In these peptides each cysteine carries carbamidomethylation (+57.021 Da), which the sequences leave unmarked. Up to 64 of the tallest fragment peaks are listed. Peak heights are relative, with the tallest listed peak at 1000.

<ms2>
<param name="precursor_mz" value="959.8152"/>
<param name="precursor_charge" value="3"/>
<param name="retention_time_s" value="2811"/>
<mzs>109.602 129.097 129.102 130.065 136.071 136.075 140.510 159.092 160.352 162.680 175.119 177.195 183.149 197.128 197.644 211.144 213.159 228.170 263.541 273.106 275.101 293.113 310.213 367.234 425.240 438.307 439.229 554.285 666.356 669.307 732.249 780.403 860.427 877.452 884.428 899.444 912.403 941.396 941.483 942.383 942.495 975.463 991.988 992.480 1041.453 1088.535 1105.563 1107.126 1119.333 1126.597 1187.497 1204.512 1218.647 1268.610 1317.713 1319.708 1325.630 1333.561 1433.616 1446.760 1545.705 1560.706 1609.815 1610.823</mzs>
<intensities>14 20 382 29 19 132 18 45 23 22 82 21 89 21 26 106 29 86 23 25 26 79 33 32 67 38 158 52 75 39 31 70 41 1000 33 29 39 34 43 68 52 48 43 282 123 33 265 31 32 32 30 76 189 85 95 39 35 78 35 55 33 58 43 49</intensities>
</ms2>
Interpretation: VKPLVDEN[Deamidated]GWEYEVLLDPNSEFKR
Confidence: likely
Explained peaks: 136.075 (imm(Y)), 159.092 (imm(W)), 175.119 (y1), 211.144 (b2-NH3), 213.159 (int LV), 228.170 (b2), 275.101 (int EY-H2O), 293.113 (int EY), 310.213 (int PLV), 425.240 (int PLVD), 438.307 (b4), 439.229 (y7++), 554.285 (int PLVDE), 666.356 (y5), 669.307 (int PLVDEN[Deamidated]), 780.403 (y6), 860.427 (y7-NH3), 877.452 (y7), 991.988 (b17-H2O++), 992.480 (y8), 1088.535 (y9-NH3), 1105.563 (y9), 1218.647 (y10), 1268.610 (b11), 1317.713 (y11), 1325.630 (y22++), 1446.760 (y12), 1560.706 (b13), 1609.815 (y13), 1610.823 (y13 isotope)

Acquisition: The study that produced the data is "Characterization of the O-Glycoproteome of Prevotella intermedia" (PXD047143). The sample derives from Prevotella intermedia ATCC 25611 = DSM 20706. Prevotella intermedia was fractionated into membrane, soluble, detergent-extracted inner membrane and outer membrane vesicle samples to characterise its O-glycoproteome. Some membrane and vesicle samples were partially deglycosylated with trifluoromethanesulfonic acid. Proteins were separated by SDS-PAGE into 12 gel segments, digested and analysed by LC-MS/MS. Recorded for this sample: strain: ATCC 25611. enzyme=trypsin. The mass spectrometer was Orbitrap Fusion Lumos.